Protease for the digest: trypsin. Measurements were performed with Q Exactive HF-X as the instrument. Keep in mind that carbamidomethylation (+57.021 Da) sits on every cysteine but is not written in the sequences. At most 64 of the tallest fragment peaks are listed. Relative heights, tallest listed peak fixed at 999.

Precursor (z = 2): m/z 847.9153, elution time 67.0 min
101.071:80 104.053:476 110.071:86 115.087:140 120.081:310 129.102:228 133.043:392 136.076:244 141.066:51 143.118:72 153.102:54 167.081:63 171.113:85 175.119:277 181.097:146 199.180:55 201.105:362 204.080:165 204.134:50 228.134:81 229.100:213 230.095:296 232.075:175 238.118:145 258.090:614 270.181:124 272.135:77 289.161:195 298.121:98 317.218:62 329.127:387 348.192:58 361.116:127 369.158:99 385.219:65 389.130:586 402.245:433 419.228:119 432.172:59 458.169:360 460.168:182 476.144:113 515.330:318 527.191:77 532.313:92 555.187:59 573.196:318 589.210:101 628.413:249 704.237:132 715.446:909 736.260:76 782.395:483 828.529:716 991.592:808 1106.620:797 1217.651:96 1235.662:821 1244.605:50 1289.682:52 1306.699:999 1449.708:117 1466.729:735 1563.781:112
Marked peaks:
m/z 175.119: y1
m/z 289.161: y2
m/z 402.245: y3
m/z 515.330: y4
m/z 628.413: y5
m/z 715.446: y6
m/z 828.529: y7
m/z 991.592: y8
m/z 1106.620: y9
m/z 1235.662: y10
m/z 1306.699: y11
m/z 1466.729: y12
m/z 1563.781: y13
m/z 782.395: y13 2+
m/z 229.100: b2
m/z 389.130: b3
m/z 460.168: b4
m/z 589.210: b5
m/z 704.237: b6
m/z 272.135: y2-NH3
m/z 385.219: y3-NH3
m/z 1217.651: y10-H2O
m/z 1289.682: y11-NH3
m/z 1449.708: y12-NH3
m/z 201.105: a2
m/z 432.172: a4
m/z 204.080: int. CA-CO
m/z 228.134: int. LN
m/z 230.095: int. PC-CO
m/z 232.075: int. CA
m/z 258.090: int. PC
m/z 329.127: int. PCA
m/z 361.116: int. CAE
m/z 458.169: int. PCAE
m/z 476.144: int. CAED
m/z 573.196: int. PCAED
m/z 736.260: int. PCAEDY
m/z 104.053: imm M
m/z 133.043: imm C(cam)
m/z 136.076: imm Y
Peptide: MPCAEDYLSLILNR - high
Modified residues: only the fixed ones
Molecular formula: C73H119N19O23S2
Calculated monoisotopic mass: 1693.8168 Da
Intensity explained: 85%
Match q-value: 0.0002